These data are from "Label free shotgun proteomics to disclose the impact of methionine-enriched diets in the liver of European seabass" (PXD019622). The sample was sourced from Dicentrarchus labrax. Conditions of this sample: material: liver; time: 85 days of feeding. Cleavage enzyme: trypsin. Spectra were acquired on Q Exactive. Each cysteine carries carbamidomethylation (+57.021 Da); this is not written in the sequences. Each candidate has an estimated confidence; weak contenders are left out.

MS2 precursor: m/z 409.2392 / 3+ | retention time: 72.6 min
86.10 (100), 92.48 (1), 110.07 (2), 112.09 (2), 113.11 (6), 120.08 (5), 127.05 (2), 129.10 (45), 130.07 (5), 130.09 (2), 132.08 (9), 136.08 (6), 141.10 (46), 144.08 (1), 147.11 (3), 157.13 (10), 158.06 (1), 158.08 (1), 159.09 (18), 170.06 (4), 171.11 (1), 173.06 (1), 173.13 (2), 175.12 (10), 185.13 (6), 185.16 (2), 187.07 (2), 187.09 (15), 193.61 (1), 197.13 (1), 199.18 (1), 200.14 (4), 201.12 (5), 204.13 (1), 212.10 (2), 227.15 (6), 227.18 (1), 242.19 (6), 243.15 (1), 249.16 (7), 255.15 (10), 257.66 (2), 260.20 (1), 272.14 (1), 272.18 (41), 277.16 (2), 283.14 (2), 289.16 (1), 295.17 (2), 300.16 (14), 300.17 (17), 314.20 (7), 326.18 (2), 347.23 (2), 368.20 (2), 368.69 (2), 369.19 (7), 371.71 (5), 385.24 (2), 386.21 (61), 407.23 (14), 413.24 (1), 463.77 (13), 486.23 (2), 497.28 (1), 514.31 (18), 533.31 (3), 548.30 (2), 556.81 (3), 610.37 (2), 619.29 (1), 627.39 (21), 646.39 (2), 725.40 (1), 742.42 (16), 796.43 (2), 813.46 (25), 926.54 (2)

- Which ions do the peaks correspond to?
  - 175.12: y1 +R
- 289.16: y2 +N
- 386.21: y3 +P
- 193.61: y3^2
- 514.31: y4 +K
- 257.66: y4^2
- 627.39: y5 +L
- 314.20: y5^2
- 742.42: y6 +D
- 371.71: y6^2
- 813.46: y7 +A
- 407.23: y7^2
- 926.54: y8 +I
- 463.77: y8^2
- 556.81: y9^2 +W
- 300.17: b2 +LW
- 272.14: y2-NH3
- 368.20: y3-H2O
- 369.19: y3-NH3
- 497.28: y4-NH3
- 610.37: y5-NH3
- 725.40: y6-NH3
- 796.43: y7-NH3
- 548.30: y9-NH3^2
- 272.18: a2
- 157.13: int. IA-CO
- 185.13: int. IA
- 187.07: int. AD
- 212.10: int. PN
- 242.19: int. LK
- 300.16: int. IAD
- 413.24: int. IADL
- 486.23: int. WIAD
- 86.10: imm. L/I
- 112.09: imm. R-NH3
- 159.09: imm. W

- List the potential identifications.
  LWIADLKPNR (0.99)

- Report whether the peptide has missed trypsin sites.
  Zero.

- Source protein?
  Beta-2-glycoprotein 1 (LOC127354283, A0A8C4HII0), residues 282 to 291.